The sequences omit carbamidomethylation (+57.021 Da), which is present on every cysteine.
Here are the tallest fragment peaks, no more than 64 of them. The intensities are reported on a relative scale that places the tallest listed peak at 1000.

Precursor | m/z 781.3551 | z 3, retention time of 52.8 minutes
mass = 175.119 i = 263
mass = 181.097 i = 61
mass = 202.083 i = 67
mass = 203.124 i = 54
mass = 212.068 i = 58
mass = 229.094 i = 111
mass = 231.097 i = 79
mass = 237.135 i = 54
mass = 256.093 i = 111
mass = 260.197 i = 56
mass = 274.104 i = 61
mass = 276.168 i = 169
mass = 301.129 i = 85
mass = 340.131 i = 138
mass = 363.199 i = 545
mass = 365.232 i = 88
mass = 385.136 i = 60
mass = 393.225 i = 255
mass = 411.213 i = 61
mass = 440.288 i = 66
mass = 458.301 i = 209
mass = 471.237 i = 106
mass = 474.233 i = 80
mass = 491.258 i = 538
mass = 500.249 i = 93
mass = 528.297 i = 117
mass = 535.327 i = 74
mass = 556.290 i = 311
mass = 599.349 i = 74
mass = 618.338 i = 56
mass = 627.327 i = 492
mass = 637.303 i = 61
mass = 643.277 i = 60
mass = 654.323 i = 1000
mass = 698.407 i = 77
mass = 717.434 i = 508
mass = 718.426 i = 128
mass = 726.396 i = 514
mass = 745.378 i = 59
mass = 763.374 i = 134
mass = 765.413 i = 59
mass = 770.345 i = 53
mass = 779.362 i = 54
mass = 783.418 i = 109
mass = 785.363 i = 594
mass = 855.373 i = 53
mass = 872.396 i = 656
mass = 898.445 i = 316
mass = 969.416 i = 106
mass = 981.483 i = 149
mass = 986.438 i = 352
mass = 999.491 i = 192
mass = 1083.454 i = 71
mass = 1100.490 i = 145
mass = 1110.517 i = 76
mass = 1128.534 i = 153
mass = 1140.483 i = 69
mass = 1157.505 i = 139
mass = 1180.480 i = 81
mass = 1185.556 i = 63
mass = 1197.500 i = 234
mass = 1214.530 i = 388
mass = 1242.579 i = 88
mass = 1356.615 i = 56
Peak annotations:
y(1) +R 175.119
y(2) +T 276.168
y(3) +S 363.199
y(4) +Q 491.258
y(5) +Y 654.323
y(6) +M 785.363
y(7) +S 872.396
y(8) +N 986.438
y(9) +N 1100.490
y(10) +G 1157.505
y(11) +G 1214.530
b(4) 393.225
b(5) +Y 556.290
b(6) +A 627.327
b(7) +V 726.396
b(8) +G 783.418
b(9) +D 898.445
b(10) +T 999.491
b(10)(2+) 500.249
b(11) +E 1128.534
b(12) +G 1185.556
b(13) +G 1242.579
b(14) +N 1356.615
y(4)-NH3 474.233
y(7)-NH3 855.373
y(8)-NH3 969.416
y(9)-NH3 1083.454
y(10)-NH3 1140.483
y(11)-NH3 1197.500
b(8)-H2O 765.413
b(10)-H2O 981.483
b(11)-H2O 1110.517
b(16)-H2O(2+) 770.345
a(4) 365.232
a(5) 528.297
int NS 202.083
int NN 229.094
int TE 231.097
int VH 237.135
int GDT-H2O 256.093
int GDT 274.104
int HY 301.129
int VHYA 471.237
Interpretation: GVVHYAVGDTEGGNNSMYQSTR
Confidence: almost certain
Competing matches: none
PTMs: none | Share of listed intensity explained: 81% | Bonds covered: 18 of 21 | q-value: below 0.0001 | Measured neutral mass: 2341.043 Da | Order not fixed by the main ion series: G1-H4

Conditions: Derived from Bombyx mori. Sample conditions: material: whole animal; time: pupa, day 3 post-pupation; stage: pupa. Peptides were produced with trypsin as the protease. These are HCD spectra acquired on Orbitrap Exploris 480.